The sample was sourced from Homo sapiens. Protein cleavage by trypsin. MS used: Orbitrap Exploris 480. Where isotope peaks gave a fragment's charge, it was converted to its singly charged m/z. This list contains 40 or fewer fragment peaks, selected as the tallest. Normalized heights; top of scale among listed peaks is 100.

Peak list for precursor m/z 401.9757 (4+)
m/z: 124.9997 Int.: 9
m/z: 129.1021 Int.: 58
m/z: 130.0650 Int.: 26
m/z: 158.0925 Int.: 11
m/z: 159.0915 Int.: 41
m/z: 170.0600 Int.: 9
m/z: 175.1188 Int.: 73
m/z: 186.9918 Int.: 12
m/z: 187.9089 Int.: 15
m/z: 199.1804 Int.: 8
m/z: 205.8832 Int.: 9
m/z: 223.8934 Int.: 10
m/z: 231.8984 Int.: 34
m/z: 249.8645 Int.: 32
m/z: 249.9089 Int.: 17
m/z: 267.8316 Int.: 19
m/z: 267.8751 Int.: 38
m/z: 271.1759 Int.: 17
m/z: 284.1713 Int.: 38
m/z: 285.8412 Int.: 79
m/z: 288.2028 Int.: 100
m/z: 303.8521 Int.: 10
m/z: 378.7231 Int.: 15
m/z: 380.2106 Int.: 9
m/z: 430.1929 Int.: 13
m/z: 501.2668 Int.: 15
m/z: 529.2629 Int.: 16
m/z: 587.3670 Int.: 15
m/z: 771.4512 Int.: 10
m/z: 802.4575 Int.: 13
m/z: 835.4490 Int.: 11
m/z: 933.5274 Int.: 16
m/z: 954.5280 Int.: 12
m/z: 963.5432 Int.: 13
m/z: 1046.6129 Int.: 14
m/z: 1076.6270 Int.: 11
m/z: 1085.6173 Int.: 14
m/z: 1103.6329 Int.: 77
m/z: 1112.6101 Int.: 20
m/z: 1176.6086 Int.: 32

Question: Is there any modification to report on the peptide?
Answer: Yes, the peptide is modified: deamidation on N1 and oxidation on M9.

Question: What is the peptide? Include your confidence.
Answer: N[Deamidated]GKEVLKTM[Oxidation]WLLR
Match confidence: fairly high, 90%

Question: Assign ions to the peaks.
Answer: [(158.0925, "y1-NH3"), (159.0915, "immonium W"), (175.1188, "y1"), (271.1759, "y2-NH3"), (288.2028, "y2"), (430.1929, "b4"), (501.2668, "a5"), (529.2629, "b5"), (587.3670, "y4"), (771.4512, "y6-CH4SO"), (835.4490, "y6"), (954.5280, "b9-CH4SO"), (963.5432, "y7"), (1076.6270, "y8")]

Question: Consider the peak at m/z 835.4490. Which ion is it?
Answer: The peak at m/z 835.4490 belongs to y6, i.e. the last 6 residues (TMWLLR), charge 1+.

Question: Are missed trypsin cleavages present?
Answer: No cut occurred after K3 and K7, so the count is 2.

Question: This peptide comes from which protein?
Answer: Avidin (AVD, P02701, Gallus gallus), residues 112 to 124.

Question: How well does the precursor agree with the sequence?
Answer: Calculated m/z: 401.9762; error: -1.2 ppm.